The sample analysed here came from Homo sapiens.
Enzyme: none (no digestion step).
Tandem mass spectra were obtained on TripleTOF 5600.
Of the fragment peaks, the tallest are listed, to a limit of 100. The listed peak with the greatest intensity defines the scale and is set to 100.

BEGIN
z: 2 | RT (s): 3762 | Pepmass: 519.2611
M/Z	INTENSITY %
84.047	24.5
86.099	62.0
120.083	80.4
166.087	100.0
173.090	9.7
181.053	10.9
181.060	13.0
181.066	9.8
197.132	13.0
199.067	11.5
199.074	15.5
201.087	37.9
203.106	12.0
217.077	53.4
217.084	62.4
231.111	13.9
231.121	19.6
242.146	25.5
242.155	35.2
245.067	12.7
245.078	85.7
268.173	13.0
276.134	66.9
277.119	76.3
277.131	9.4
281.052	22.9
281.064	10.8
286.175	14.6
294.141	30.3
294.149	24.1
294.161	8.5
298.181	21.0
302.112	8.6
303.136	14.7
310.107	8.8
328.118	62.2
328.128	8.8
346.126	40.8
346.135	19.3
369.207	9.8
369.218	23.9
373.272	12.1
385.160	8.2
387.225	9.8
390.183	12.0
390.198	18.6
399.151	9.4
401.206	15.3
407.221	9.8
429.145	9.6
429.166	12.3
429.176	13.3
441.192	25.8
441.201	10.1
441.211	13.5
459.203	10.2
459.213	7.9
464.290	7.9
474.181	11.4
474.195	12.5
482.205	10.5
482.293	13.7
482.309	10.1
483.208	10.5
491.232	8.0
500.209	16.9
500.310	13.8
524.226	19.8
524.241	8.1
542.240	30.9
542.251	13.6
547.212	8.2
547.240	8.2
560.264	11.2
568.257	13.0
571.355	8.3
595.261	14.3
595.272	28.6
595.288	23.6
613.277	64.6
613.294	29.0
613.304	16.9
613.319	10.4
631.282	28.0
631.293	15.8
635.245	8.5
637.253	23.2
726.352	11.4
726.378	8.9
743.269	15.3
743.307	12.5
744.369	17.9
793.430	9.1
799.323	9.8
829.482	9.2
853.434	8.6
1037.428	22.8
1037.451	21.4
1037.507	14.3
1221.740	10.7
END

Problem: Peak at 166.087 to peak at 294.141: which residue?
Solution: The observed gap, 128.054, agrees with the residue mass of glutamine (Q), 128.059.

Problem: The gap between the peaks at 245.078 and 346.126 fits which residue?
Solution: The interval measures 101.048 and matches threonine (T), residue mass 101.048.

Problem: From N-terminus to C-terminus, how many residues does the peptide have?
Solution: Residues: 9.

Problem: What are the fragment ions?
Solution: 84.047 [imm(E-H2O)] | 86.099 [imm(L/I)] | 120.083 [imm(F)] | 166.087 [y1] | 217.084 [a2] | 245.078 [b2] | 276.134 [y2-H2O] | 277.119 [y2-NH3] | 286.175 [int LTA] | 294.141 [y2] | 328.118 [b3-H2O] | 346.126 [b3] | 387.225 [int TLTA] | 390.198 [y3-NH3] | 407.221 [y3] | 441.201 [b4-H2O] | 459.213 [b4] | 542.251 [b5-H2O] | 560.264 [b5] | 613.277 [b6-H2O] | 631.293 [b6] | 726.378 [b7-H2O] | 744.369 [b7] | 793.430 [y7] | 1037.507 [precursor]

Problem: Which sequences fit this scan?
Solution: DETLTALQF (almost certain, 99%)

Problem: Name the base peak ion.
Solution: m/z 166.087: y1, the last residue (F), charge 1+.

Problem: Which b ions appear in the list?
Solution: b2, b3, b4, b5, b6 and b7.

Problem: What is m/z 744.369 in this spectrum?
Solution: The ion b7 accounts for m/z 744.369: the first 7 residues (DETLTAL), charge 1+.